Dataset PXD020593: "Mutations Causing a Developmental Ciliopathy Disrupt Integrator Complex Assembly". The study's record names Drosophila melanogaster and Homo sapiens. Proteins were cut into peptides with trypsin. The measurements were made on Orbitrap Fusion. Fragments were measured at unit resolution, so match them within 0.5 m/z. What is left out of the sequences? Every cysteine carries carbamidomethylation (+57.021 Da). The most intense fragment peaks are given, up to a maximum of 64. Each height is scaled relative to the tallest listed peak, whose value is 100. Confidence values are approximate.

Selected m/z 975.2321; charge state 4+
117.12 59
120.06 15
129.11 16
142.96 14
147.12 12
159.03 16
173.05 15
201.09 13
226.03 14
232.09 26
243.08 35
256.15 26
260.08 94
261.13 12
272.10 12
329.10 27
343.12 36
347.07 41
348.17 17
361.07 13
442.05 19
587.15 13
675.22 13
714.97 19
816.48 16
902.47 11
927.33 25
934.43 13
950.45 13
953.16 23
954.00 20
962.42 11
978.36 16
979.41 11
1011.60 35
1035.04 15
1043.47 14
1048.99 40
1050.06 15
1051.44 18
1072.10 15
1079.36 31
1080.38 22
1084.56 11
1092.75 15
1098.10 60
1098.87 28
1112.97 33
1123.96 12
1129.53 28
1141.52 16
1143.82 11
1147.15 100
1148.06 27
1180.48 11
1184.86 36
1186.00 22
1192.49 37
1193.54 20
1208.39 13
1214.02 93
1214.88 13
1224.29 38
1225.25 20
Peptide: VCSLFFLDNINKPVEESYWQHVITTSDANTEIK [99%]
PTMs: only the fixed ones | Molecular formula: C175H265N43O56S | Theoretical neutral mass: 3896.8931 Da | Mass error: +1.6 ppm | Matched intensity: 44% | Backbone bonds with an ion: 12 of 32 | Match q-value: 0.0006 | From protein: Enhancer of mRNA-decapping protein 4 homolog (Ge-1, Q9VKK1) | Location: 362-394 | Neutral mass: 3896.899 Da | Order taken from the database: V1-S3, L7-K12, P13-Q20, H21-V22, T25-D27, A28-E31
Identified fragments: 120.06 [immonium F], 147.12 [y1], 159.03 [immonium W], 232.09 [a2], 243.08 [y2-NH3], 260.08 [y2], 347.07 [b3], 675.22 [y6], 714.97 [y13(2+)], 816.48 [y21(3+)], 978.36 [y9], 979.41 [y9 iso1], 1048.99 [y27(3+)], 1079.36 [y10], 1080.38 [y10 iso1], 1098.10 [y28(3+)], 1147.15 [y29(3+)], 1184.86 [y30(3+)], 1192.49 [y11], 1193.54 [y11 iso1], 1224.29 [y21(2+)]